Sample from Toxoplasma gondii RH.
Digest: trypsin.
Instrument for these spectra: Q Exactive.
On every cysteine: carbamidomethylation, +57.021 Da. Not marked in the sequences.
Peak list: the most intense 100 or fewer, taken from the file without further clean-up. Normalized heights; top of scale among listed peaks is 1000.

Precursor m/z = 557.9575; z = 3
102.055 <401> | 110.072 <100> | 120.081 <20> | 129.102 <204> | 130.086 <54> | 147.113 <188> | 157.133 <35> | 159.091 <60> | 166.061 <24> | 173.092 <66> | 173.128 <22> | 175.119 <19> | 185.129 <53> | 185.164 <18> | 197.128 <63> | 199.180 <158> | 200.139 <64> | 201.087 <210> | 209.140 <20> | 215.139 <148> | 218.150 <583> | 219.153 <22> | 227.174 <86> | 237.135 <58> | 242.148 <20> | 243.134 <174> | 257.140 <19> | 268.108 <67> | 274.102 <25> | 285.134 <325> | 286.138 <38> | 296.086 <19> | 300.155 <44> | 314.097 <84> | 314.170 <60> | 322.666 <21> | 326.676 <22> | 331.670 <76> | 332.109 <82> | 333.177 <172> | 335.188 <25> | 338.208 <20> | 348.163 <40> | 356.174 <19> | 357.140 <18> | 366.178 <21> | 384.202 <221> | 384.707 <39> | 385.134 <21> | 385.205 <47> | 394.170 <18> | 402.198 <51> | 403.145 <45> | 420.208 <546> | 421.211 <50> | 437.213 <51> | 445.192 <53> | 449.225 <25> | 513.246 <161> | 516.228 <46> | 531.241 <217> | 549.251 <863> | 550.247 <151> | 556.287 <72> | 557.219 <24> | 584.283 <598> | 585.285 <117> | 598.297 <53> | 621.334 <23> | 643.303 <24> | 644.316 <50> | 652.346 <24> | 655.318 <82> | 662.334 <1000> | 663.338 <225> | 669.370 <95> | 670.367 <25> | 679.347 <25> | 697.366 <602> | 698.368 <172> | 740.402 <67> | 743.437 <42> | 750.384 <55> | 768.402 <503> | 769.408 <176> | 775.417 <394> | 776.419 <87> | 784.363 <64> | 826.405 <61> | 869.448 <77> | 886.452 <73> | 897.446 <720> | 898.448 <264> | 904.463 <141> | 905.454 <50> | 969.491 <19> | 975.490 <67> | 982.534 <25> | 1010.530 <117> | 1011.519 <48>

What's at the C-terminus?
Residue: lysine (K).

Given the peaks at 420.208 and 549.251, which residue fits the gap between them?
The gap is 129.043, which matches glutamate (E), residue mass 129.043.

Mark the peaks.
| m/z | ion |
|---|---|
| 147.113 | y1 +K |
| 218.150 | y2 +A |
| 333.177 | y3 +D |
| 420.208 | y4 +S |
| 549.251 | y5 +E |
| 662.334 | y6 +L |
| 331.670 | y6(2+) |
| 775.417 | y7 +L |
| 904.463 | y8 +E |
| 975.490 | y9 +A |
| 285.134 | b2 +FH |
| 384.202 | b3 +V |
| 513.246 | b4 +E |
| 584.283 | b5 +A |
| 697.366 | b6 +L |
| 768.402 | b7 +A |
| 897.446 | b8 +E |
| 449.225 | b8(2+) |
| 1010.530 | b9 +L |
| 129.102 | y1-18 |
| 130.086 | y1-17 |
| 200.139 | y2-18 |
| 402.198 | y4-18 |
| 531.241 | y5-18 |
| 322.666 | y6-18(2+) |
| 886.452 | y8-18 |
| 257.140 | a2 |
| 556.287 | a5 |
| 669.370 | a6 |
| 869.448 | a8 |
| 982.534 | a9 |
| 157.133 | internal AL-28 |
| 173.092 | internal EA-28 |
| 185.129 | internal AL |
| 199.180 | internal LL-28 |
| 201.087 | internal EA |
| 209.140 | internal HV-28 |
| 215.139 | internal EL-28 |
| 227.174 | internal LL |
| 237.135 | internal HV |
| 243.134 | internal EL |
| 274.102 | internal SDA |
| 300.155 | internal VEA |
| 314.097 | internal ESD-18 |
| 314.170 | internal EAL |
| 332.109 | internal ESD |
| 366.178 | internal HVE |
| 385.205 | internal EALA |
| 403.145 | internal ESDA |
| 437.213 | internal HVEA |
| 445.192 | internal LESD |
| 102.055 | immonium E |
| 110.072 | immonium H |
| 120.081 | immonium F |
| 219.153 | y2 iso1 |
| 286.138 | b2 iso1 |
| 421.211 | y4 iso1 |
| 585.285 | b5 iso1 |
| 663.338 | y6 iso1 |
| 698.368 | b6 iso1 |
| 769.408 | b7 iso1 |
| 776.419 | y7 iso1 |
| 898.448 | b8 iso1 |

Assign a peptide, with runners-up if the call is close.
FHVEALAELLESDAK - high

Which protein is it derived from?
Eukaryotic peptide chain release factor subunit 1 (TGVEG_304710, V4YYZ4), residues 514 to 528; number of other genes with the same peptide: 1.

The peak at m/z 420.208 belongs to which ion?
Identity of m/z 420.208: y4 - the last 4 residues (SDAK), charge 1+.